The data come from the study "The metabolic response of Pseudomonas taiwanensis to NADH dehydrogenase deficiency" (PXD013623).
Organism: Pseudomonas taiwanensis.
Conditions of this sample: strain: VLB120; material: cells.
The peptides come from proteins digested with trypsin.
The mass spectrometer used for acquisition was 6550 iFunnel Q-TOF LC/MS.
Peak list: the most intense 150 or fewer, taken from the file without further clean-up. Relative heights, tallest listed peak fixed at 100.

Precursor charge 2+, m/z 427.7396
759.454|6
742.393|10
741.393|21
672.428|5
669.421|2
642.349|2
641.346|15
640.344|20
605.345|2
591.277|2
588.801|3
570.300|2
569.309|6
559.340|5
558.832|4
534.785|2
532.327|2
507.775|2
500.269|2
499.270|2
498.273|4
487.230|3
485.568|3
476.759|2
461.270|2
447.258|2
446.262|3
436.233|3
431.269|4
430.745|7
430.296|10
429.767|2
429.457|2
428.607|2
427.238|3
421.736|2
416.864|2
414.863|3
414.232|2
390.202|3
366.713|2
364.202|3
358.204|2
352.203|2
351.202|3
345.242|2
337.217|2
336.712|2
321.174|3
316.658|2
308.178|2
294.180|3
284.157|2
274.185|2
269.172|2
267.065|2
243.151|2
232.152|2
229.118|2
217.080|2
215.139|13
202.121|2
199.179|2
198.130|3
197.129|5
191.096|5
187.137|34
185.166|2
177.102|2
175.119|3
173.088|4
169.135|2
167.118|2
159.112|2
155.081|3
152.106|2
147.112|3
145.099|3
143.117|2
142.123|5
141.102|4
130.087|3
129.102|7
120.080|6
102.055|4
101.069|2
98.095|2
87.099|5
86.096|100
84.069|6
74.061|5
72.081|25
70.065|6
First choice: ITAAFGFK
Certainty: 0.99
Theoretical neutral mass: 853.4698 Da
Intensity explained: 47%
Backbone bonds with an ion: 7 of 7
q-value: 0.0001
Organism: Pseudomonas taiwanensis
Order not shown by the fragments: none
Interpreted peaks:
- 147.112: y1
- 294.180: y2
- 351.202: y3
- 498.273: y4
- 569.309: y5
- 640.344: y6
- 741.393: y7
- 215.139: b2
- 129.102: y1-18
- 130.087: y1-17
- 197.129: b2-18
- 74.061: T immonium
- 86.096: L/I immonium
- 120.080: F immonium
- 87.099: L/I immonium isotope
- 641.346: y6 isotope
- 642.349: y6 2nd isotope
- 742.393: y7 isotope